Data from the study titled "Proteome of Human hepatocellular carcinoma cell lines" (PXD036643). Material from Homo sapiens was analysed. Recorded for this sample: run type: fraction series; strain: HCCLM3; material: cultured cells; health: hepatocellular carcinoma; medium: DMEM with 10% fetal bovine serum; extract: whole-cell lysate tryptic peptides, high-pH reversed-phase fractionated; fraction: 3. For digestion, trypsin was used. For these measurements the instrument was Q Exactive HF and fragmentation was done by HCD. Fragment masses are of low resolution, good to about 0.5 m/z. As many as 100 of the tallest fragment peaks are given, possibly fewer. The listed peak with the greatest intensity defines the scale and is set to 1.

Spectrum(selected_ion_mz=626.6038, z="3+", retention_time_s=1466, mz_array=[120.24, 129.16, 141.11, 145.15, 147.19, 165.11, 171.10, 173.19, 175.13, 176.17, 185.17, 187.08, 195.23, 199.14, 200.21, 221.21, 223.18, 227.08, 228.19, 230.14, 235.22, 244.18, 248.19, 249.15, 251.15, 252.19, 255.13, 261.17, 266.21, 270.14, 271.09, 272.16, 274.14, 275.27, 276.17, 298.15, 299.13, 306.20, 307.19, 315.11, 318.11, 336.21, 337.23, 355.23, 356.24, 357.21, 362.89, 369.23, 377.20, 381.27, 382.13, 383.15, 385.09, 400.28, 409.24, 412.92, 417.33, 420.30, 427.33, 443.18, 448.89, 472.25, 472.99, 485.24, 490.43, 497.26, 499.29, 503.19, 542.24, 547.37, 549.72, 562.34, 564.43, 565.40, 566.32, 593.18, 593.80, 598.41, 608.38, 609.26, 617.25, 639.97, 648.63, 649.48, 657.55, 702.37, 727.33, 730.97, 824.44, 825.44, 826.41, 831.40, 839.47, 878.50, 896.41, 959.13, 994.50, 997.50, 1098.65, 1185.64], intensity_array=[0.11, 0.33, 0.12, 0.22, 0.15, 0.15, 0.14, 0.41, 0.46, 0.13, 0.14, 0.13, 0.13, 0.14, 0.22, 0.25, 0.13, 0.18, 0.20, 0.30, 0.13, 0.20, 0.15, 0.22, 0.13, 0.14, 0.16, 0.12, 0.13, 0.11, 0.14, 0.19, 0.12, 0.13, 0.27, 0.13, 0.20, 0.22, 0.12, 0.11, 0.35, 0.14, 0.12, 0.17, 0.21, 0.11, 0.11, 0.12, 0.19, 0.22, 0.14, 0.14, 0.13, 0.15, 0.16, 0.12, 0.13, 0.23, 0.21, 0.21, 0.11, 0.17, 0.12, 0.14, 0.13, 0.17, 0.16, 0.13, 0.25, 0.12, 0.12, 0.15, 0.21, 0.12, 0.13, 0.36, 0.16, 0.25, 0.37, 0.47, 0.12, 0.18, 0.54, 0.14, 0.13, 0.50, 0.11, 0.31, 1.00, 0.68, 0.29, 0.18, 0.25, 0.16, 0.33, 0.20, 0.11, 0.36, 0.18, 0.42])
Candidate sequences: {"DGGSTFQSTTGHC[+57.0215]VHMR": "99%"}
Formula: C75H116N26O27S2
Precursor mass error: -2.6 ppm
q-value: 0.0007
Protein match: Heterogeneous nuclear ribonucleoprotein H (HNRNPH1, P31943)
Organism: Homo sapiens
Precursor neutral mass: 1876.790 Da
Specificity: one end was not made by the enzyme
Residues the ladder does not order: D1-G2, S4-T5
Fragment assignments: 120.24 (immonium F), 145.15 (a2+), 173.19 (b2+), 175.13 (y1+), 230.14 (b3+), 299.13 (b4-H2O+), 306.20 (y2+), 443.18 (y3+), 448.89 (y7++), 499.29 (y8++), 542.24 (y4+), 549.72 (y9++), 593.18 (y10++), 657.55 (y11++), 702.37 (y5+), 730.97 (y12++), 839.47 (y6+), 896.41 (y7+), 997.50 (y8+), 1185.64 (y10+)